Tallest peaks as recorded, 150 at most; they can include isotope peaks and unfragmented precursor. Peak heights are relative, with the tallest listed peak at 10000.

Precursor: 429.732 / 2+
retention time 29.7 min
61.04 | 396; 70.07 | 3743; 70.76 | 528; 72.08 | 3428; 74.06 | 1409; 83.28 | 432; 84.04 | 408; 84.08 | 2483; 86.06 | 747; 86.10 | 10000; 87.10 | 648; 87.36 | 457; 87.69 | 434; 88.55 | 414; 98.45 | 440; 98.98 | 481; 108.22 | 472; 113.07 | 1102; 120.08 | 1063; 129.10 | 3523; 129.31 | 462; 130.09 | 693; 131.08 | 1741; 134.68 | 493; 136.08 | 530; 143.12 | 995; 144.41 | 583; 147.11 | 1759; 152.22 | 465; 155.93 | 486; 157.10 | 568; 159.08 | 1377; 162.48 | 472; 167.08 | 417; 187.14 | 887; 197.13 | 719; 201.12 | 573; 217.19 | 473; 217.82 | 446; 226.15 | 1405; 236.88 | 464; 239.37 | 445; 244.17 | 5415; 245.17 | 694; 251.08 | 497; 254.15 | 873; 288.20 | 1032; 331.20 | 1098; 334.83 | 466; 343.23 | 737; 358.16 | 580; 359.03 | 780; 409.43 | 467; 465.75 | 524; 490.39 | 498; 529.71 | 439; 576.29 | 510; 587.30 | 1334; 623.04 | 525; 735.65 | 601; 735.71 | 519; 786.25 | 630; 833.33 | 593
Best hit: GTLEDVPK
Confidence: 99%
Elemental formula: C37H63N9O14
Share of listed intensity explained: 63%
Cleavages seen: 5 of 7
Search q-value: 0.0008
Source protein: Malectin (MLEC, A0A671X893)
Location: 202-209
Protein's organism: Sparus aurata
Neutral mass: 857.449 Da
Fragment ions:
86.10: Imm-L/I
244.17: y2
70.07: Imm-P
129.10: y1-H2O
72.08: Imm-V
84.08: Imm-K-NH3
147.11: y1
131.08: a2
74.06: Imm-T
226.15: y2-H2O
159.08: b2
587.30: y5
254.15: b3-H2O
343.23: y3
197.13: int. VP
245.17: y2 M+1
130.09: y1-NH3
87.10: Imm-L/I M+1
358.16: int. LED
84.04: Imm-E-H2O

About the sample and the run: The analysed material came from Sparus aurata. Recorded for this sample: material: liver; trial: net handling; time: 45 days. Protein digestion was performed with trypsin. Acquired on Q Exactive.